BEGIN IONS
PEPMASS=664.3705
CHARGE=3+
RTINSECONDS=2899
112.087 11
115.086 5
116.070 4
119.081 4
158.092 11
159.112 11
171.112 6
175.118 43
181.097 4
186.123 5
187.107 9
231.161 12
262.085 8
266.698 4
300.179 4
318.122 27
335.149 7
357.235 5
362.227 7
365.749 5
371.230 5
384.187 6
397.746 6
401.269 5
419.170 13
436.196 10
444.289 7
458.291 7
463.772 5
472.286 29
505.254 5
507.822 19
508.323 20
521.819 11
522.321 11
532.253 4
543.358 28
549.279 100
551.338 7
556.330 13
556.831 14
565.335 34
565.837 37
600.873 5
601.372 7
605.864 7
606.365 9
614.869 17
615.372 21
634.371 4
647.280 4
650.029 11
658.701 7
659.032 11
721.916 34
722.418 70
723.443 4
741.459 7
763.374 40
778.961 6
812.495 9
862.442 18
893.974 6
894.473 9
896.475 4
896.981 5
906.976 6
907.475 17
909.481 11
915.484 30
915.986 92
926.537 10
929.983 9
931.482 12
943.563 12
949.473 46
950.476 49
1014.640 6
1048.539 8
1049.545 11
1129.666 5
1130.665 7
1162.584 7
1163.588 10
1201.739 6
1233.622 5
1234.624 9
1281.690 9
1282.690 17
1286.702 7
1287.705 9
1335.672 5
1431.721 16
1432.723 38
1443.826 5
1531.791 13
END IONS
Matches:
1. [TMTpro]-RVPTANVSVVDLTC[Carbamidomethyl]R: 0.99
Elemental formula: C78[13C]7H148N24[15N]2O26S
Backbone bonds with an ion: 12 of 14
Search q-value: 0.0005
Source protein: Glyceraldehyde-3-phosphate dehydrogenase (GAPDH, P04406)
Precursor neutral mass: 1990.090 Da
Termini: one end was not made by the enzyme
Peak annotations: imm(R-NH3) at 112.087 | y1-NH3 at 158.092 | internal-VS-CO at 159.112 | y1 at 175.118 | internal-VS at 187.107 | b1 2+ at 231.161 | internal-TC[Carbamidomethyl] at 262.085 | y2-NH3 at 318.122 | y2 at 335.149 | b4-NH3 2+ at 371.230 | internal-PTAN at 384.187 | y3-NH3 at 419.170 | y3 at 436.196 | b6-NH3 2+ at 463.772 | b6 2+ at 472.286 | b7 2+ at 521.819 | b7 2+ 13C at 522.321 | y4-NH3 at 532.253 | b2-NH3 at 543.358 | y4 at 549.279 | b8-H2O 2+ at 556.330 | b8-H2O 2+ 13C at 556.831 | b8 2+ at 565.335 | b8 2+ 13C at 565.837 | b9-H2O 2+ at 605.864 | b9-H2O 2+ 13C at 606.365 | b9 2+ at 614.869 | b9 2+ 13C at 615.372 | y5-NH3 at 647.280 | parent-NH3 3+ at 658.701 | parent-NH3 3+ 13C at 659.032 | b11 2+ at 721.916 | b4-NH3 at 741.459 | y6 at 763.374 | b5-NH3 at 812.495 | y7 at 862.442 | b6-NH3 at 926.537 | b6 at 943.563 | y8 at 949.473 | y8 13C at 950.476 | y9 at 1048.539 | b8 at 1129.666 | b8 13C at 1130.665 | y10 at 1162.584 | y10 13C at 1163.588 | y11 at 1233.622 | y13 at 1431.721

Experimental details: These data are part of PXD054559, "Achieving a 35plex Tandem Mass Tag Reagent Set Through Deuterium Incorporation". The sample was sourced from Homo sapiens. Experimental condition: material: cells. Digestion: trypsin. The fragmentation method was HCD.